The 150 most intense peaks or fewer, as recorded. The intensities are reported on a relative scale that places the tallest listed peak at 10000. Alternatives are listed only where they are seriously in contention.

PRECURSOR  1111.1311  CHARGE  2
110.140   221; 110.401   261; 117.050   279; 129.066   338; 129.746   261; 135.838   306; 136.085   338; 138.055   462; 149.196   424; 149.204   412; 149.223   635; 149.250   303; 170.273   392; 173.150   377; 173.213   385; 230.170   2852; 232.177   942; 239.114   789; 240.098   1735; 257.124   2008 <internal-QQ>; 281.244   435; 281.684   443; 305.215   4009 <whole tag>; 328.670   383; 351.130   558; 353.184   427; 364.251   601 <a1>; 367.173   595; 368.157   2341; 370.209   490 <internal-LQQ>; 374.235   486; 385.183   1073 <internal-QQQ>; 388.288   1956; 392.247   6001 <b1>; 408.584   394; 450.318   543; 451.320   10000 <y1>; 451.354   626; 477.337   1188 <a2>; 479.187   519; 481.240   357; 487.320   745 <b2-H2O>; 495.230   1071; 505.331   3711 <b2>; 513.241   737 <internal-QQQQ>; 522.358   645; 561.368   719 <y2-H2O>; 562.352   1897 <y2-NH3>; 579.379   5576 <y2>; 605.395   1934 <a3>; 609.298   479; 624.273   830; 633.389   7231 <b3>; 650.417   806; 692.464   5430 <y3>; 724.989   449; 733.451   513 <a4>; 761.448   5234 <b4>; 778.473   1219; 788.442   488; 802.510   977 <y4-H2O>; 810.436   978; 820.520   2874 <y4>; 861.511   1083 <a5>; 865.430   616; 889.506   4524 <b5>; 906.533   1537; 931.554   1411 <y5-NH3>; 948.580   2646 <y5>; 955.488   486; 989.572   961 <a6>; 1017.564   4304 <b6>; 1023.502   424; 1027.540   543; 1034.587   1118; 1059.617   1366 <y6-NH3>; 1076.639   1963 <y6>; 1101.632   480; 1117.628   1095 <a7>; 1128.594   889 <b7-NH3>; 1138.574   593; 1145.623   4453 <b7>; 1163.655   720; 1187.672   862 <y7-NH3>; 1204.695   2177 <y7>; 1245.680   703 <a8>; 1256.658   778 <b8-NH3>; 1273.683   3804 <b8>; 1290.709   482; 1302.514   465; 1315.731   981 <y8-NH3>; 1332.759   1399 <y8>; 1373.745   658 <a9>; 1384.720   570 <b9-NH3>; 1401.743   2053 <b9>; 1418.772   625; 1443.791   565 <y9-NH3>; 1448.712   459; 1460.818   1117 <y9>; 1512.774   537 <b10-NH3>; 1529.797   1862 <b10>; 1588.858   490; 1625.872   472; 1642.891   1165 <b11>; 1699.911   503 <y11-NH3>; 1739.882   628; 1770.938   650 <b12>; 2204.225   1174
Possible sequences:
1. [TMTpro]-SLQQQQQQQQLQK[TMTpro] [99%]
Modified residues: a TMTpro tag on the N-terminus and a TMTpro tag on K13
Monoisotopic mass: 2220.2472 Da
Precursor error: +0.2 ppm
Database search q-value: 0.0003
Protein match: Misshapen-like kinase 1 (Mink1, Q9JM52)
Protein positions: 478-490
Neutral mass: 2220.248 Da
Stretches of unproven order: none

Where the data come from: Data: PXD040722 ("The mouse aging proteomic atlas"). The sample material stems from Mus musculus. Enzymatic digestion was performed using trypsin. Source instrument: Orbitrap Fusion Lumos.